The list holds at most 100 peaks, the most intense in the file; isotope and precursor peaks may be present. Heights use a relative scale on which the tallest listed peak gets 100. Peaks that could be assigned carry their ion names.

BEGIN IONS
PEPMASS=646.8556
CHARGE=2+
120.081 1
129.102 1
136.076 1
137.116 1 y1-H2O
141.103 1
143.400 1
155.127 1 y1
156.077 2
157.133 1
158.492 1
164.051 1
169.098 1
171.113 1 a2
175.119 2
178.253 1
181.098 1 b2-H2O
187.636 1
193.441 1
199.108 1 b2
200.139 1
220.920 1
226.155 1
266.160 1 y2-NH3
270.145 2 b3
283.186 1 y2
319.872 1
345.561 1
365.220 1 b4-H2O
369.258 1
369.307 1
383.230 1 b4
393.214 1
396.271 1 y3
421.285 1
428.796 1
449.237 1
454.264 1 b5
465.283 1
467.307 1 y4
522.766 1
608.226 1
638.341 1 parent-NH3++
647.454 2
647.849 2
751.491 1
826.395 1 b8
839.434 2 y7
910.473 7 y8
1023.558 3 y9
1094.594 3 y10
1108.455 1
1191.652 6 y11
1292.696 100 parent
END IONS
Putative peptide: TPALANEEALQK(+8)
Confidence in the match: 85%
PTMs: a heavy SILAC label on K12
Formula: C49[13C]6H93N13[15N]2O20
Monoisotopic mass: 1291.6863 Da
Intensity explained: 86%
Bonds covered: 9 of 11
Protein: Mitochondrial fission regulator 1 (MTFR1, Q15390)
Position in protein: 132-143

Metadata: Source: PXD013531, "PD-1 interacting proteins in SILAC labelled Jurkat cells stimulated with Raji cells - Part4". The sample was sourced from Homo sapiens. Sample conditions: strain: Jurkat T cells with heavy-labelled Raji B cells; material: PD-1-OST affinity-purified complexes from cell lysate; extract: Strep-Tactin affinity purification. The digest was prepared with trypsin. The data come from Orbitrap Fusion Lumos. Fragment m/z values are singly charged equivalents where a charge could be assigned, and as recorded otherwise.